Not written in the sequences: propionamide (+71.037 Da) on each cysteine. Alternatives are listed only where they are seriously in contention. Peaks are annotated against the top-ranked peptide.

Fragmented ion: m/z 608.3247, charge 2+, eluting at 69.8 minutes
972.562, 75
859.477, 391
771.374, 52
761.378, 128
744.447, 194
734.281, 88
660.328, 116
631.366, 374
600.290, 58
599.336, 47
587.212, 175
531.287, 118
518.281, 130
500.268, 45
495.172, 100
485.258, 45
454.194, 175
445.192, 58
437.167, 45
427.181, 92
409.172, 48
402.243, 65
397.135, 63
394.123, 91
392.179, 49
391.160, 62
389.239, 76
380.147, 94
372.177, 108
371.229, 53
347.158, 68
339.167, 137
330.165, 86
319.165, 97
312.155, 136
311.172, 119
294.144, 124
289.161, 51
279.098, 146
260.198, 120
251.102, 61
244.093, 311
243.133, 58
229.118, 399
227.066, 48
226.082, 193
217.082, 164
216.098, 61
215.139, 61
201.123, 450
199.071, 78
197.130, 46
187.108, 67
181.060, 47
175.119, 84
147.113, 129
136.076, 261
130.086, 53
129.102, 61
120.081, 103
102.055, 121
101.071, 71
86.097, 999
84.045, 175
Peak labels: {"84.05": "imm(E-H2O)", "86.10": "imm(L/I)", "102.06": "a1", "129.10": "y1-H2O", "130.09": "y1-NH3", "147.11": "y1", "201.12": "int. ID-CO", "215.14": "int. LE-CO", "216.10": "a2", "226.08": "b2-H2O", "227.07": "b2-NH3", "229.12": "int. ID", "243.13": "int. LE", "244.09": "b2", "260.20": "y2", "339.17": "b3-H2O", "371.23": "y3-H2O", "372.18": "int. LEE", "389.24": "y3", "454.19": "b4-H2O", "485.26": "int. ILEE", "500.27": "y4-H2O", "518.28": "y4", "631.37": "y5", "744.45": "y6", "859.48": "y7", "972.56": "y8"}
Proposed peptides:
1. ENIDILEELK | 0.99
Formula: C53H90N12O20 | Calculated mass: 1214.6394 Da | Precursor mass error: -3.8 ppm | Explained intensity: 60% | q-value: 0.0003 | Protein: 4-hydroxyphenylpyruvate dioxygenase (HPD, Q5EA20) | Position in protein: 312-321 | Species: Bos taurus | Order not fixed by the main ion series: E1-N2

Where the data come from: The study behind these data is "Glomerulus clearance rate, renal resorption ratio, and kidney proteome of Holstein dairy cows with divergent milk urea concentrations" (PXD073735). The origin of the sample is Bos taurus. Recorded for this sample: strain: German Holstein; material: kidney cortex and medulla; medium: total mixed ration, 15% crude protein. The protease here was trypsin. The experiment used Q Exactive HF as its mass spectrometer.